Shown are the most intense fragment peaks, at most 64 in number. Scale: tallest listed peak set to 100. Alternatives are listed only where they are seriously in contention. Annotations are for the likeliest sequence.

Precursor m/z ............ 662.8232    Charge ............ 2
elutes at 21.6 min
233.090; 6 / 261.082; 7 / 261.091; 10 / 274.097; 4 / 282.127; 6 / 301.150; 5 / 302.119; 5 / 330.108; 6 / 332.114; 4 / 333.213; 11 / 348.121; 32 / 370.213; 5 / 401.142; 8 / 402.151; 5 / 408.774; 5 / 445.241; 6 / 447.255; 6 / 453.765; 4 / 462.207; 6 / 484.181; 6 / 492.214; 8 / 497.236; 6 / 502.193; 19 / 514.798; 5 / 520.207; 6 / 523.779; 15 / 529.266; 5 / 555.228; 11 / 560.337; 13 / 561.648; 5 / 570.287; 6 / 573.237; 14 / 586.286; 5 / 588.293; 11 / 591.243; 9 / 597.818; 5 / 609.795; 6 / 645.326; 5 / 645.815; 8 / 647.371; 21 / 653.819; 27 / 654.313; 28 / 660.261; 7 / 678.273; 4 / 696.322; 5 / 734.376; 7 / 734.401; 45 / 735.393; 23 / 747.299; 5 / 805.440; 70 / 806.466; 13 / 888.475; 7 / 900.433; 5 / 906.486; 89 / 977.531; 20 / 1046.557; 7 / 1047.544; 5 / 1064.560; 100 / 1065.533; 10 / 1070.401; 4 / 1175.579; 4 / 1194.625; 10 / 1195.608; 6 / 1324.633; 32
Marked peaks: {"b2": 261.091, "int. NSV": 301.150, "b3-H2O": 330.108, "y3": 333.213, "b3": 348.121, "y4": 447.255, "a5": 492.214, "b5-H2O": 502.193, "b5": 520.207, "y11-H2O^2+": 523.779, "y5": 560.337, "b6-H2O": 573.237, "y12-H2O^2+": 588.293, "b6": 591.243, "y6": 647.371, "p-H2O^2+": 653.819, "p-NH3^2+": 654.313, "b7-H2O": 660.261, "b7": 678.273, "y7": 734.401, "b8-H2O": 747.299, "y8": 805.440, "y9-H2O": 888.475, "y9": 906.486, "y10": 977.531, "y11": 1064.560, "y12-H2O": 1175.579, "p": 1324.633}
ID: MQ(deam)SATASSLNSVK (0.98)
Chemical formula: C53H93N15O22S | Monoisotopic mass: 1323.6340 Da | Precursor mass error: -1.6 ppm | Backbone bonds with an ion: 9 of 12 | Protein: Flagellin FljL (fljL, P18914) | Position in protein: 53-65 | Residues whose order the peaks leave open: M1-Q2, S11-K13

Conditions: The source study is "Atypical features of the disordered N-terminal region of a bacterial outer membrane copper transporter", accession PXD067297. The sample derives from Caulobacter vibrioides NA1000. Conditions of this sample: strain: NA1000; medium: PYE. Cleaved with trypsin. Source instrument: timsTOF Pro.